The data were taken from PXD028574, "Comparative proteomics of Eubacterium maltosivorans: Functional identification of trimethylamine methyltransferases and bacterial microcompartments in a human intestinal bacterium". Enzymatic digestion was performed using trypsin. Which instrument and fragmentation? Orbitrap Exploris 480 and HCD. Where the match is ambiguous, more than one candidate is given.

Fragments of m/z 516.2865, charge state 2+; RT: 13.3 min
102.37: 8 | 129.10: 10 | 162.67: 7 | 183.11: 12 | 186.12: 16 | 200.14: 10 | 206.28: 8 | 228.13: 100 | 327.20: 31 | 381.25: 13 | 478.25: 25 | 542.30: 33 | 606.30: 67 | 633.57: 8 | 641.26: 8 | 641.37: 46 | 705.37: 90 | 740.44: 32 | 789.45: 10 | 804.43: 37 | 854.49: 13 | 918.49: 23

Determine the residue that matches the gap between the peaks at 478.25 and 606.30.
The separation is 128.05, consistent with glutamine (Q) at residue mass 128.06.

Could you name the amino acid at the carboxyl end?
That is arginine (R).

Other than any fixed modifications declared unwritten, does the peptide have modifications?
Yes, it bears oxidation on M7.

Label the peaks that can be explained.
{"200.14": "a2", "228.13": "b2", "327.20": "b3", "478.25": "y4", "542.30": "y5-CH4SO", "606.30": "y5", "641.37": "y6-CH4SO", "705.37": "y6", "740.44": "y7-CH4SO", "804.43": "y7", "854.49": "y8-CH4SO", "918.49": "y8"}

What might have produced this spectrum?
INVVQVM(ox)GR (prob. 0.99)